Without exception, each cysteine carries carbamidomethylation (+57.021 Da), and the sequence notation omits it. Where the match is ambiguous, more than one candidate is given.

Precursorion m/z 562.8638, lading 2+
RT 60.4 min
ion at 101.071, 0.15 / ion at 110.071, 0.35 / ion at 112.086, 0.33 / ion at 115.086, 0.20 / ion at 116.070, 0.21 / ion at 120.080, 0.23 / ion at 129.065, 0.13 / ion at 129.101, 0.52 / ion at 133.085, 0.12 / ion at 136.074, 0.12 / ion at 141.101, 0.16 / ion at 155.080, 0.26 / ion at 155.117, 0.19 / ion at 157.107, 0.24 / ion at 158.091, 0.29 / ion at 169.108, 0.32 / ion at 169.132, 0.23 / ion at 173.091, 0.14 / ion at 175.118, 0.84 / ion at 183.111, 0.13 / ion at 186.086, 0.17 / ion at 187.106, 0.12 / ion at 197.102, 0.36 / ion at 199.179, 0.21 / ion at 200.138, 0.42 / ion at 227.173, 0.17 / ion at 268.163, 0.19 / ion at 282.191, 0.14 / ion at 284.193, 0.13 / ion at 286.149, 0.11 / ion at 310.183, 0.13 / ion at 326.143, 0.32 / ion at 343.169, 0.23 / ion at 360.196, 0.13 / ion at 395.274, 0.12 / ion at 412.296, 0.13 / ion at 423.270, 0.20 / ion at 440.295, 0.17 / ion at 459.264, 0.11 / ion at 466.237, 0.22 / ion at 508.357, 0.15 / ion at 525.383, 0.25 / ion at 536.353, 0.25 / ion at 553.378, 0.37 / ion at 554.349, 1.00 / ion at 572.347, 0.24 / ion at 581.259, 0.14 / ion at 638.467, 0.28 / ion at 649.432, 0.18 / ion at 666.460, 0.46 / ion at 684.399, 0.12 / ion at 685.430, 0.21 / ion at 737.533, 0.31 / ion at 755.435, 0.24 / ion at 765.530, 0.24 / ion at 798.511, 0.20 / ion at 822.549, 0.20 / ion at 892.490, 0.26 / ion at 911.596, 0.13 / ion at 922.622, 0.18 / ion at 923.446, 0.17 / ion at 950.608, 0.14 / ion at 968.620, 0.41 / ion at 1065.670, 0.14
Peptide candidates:
#1 RGLLILVGQR (99%)
Modifications: none; Chemical formula: C50H93N17O12; Error: -5.3 ppm; Share of listed intensity explained: 58%; Source protein: Small ribosomal subunit protein uS15 (rpsO, O86655); Location: 54-63; Organism: Streptomyces coelicolor; Neutral mass: 1123.713 Da; Order not fixed by the main ion series: none
Ions assigned:
ion at 101.071, 0.15 <immonium Q> / ion at 110.071, 0.35 <n/a> / ion at 112.086, 0.33 <immonium R-NH3> / ion at 115.086, 0.20 <n/a> / ion at 116.070, 0.21 <n/a> / ion at 120.080, 0.23 <n/a> / ion at 129.065, 0.13 <n/a> / ion at 129.101, 0.52 <n/a> / ion at 133.085, 0.12 <n/a> / ion at 136.074, 0.12 <n/a> / ion at 141.101, 0.16 <n/a> / ion at 155.080, 0.26 <n/a> / ion at 155.117, 0.19 <n/a> / ion at 157.107, 0.24 <y(1)-H2O+> / ion at 158.091, 0.29 <y(1)-NH3+> / ion at 169.108, 0.32 <n/a> / ion at 169.132, 0.23 <n/a> / ion at 173.091, 0.14 <n/a> / ion at 175.118, 0.84 <y(1)+> / ion at 183.111, 0.13 <n/a> / ion at 186.086, 0.17 <int GQ> / ion at 187.106, 0.12 <n/a> / ion at 197.102, 0.36 <b(2)-NH3+> / ion at 199.179, 0.21 <int LL-CO> / ion at 200.138, 0.42 <n/a> / ion at 227.173, 0.17 <int LL> / ion at 268.163, 0.19 <n/a> / ion at 282.191, 0.14 <n/a> / ion at 284.193, 0.13 <int GLL> / ion at 286.149, 0.11 <y(2)-NH3+> / ion at 310.183, 0.13 <b(3)-NH3+> / ion at 326.143, 0.32 <n/a> / ion at 343.169, 0.23 <y(3)-NH3+> / ion at 360.196, 0.13 <y(3)+> / ion at 395.274, 0.12 <n/a> / ion at 412.296, 0.13 <n/a> / ion at 423.270, 0.20 <b(4)-NH3+> / ion at 440.295, 0.17 <b(4)+> / ion at 459.264, 0.11 <y(4)+> / ion at 466.237, 0.22 <n/a> / ion at 508.357, 0.15 <n/a> / ion at 525.383, 0.25 <a(5)+> / ion at 536.353, 0.25 <b(5)-NH3+> / ion at 553.378, 0.37 <b(5)+> / ion at 554.349, 1.00 <parent-NH3++> / ion at 572.347, 0.24 <y(5)+> / ion at 581.259, 0.14 <n/a> / ion at 638.467, 0.28 <a(6)+> / ion at 649.432, 0.18 <b(6)-NH3+> / ion at 666.460, 0.46 <b(6)+> / ion at 684.399, 0.12 <n/a> / ion at 685.430, 0.21 <y(6)+> / ion at 737.533, 0.31 <a(7)+> / ion at 755.435, 0.24 <n/a> / ion at 765.530, 0.24 <b(7)+> / ion at 798.511, 0.20 <y(7)+> / ion at 822.549, 0.20 <b(8)+> / ion at 892.490, 0.26 <n/a> / ion at 911.596, 0.13 <y(8)+> / ion at 922.622, 0.18 <n/a> / ion at 923.446, 0.17 <n/a> / ion at 950.608, 0.14 <b(9)+> / ion at 968.620, 0.41 <y(9)+> / ion at 1065.670, 0.14 <n/a>

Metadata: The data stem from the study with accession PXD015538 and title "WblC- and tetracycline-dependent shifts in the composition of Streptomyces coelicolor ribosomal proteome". Sampled organism(s): Streptomyces coelicolor A3(2). Conditions of this sample: strain: A3(2); material: 70S ribosome fraction; genotype: wild type; treatment: untreated. Peptides were produced with trypsin as the protease. Measured on Q Exactive (HCD).